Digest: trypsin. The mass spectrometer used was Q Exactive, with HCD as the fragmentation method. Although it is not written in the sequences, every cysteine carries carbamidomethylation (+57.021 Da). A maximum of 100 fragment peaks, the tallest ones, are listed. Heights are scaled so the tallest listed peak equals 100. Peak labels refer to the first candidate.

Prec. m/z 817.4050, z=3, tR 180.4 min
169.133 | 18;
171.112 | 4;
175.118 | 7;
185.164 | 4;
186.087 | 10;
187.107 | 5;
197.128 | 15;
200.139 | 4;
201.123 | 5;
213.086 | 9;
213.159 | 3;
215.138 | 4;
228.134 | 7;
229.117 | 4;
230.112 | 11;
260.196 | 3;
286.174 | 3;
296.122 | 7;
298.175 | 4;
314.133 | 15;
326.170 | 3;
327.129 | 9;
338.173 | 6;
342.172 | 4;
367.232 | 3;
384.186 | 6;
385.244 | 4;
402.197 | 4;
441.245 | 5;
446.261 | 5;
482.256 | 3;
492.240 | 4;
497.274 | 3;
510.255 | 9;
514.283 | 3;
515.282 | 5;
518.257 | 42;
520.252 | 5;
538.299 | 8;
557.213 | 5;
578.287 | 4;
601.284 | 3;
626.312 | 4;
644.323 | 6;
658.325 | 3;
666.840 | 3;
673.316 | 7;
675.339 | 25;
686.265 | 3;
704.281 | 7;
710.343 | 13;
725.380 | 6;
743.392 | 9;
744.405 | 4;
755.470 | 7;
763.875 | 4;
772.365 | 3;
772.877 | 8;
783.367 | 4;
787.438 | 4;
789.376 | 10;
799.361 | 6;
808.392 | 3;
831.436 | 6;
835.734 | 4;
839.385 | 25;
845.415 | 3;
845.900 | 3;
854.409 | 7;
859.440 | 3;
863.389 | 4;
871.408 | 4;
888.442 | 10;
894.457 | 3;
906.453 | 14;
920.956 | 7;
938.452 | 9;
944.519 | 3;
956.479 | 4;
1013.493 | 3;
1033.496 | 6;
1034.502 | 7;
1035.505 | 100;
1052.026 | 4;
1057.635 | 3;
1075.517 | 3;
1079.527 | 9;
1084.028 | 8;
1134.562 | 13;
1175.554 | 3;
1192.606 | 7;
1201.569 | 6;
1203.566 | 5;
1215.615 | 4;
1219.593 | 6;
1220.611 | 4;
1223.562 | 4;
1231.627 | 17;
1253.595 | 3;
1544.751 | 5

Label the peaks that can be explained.
y1+ = 175.118; y4+ = 538.299; y6+ = 710.343; y7+ = 839.385; y8+ = 938.452; y9+ = 1035.505; y9++ = 518.257; y11+ = 1231.627; y12++ = 666.840; y14+ = 1544.751; y14++ = 772.877; y15++ = 854.409; b2+ = 230.112; b4+ = 402.197; b5+ = 515.282; b6+ = 644.323; b7+ = 743.392; b8+ = 906.453; y12-NH3++ = 658.325; y14-H2O++ = 763.875; y15-NH3++ = 845.900; b2-NH3+ = 213.086; b3-NH3+ = 314.133; b4-H2O+ = 384.186; b5-H2O+ = 497.274; b6-H2O+ = 626.312; b7-H2O+ = 725.380; b8-H2O+ = 888.442; b11-H2O+ = 1201.569; int. PV-CO = 169.133; int. PV = 197.128; int. SL = 201.123; int. EV = 229.117; int. TAI = 286.174; int. TPV = 298.175; int. PVE = 326.170; int. PDTPV = 510.255

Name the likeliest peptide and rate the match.
TQTAIEVYPDTPVPVEGDYSLR
Posterior probability: 99%
Other candidates: none in contention

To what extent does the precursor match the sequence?
Expected m/z 817.4077; deviation -3.3 ppm.

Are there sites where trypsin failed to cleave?
None present.

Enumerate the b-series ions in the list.
b2, b4, b5, b6, b7 and b8.

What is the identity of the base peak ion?
m/z 1035.505: y9+, the last 9 residues (PVEGDYSLR), charge 1+.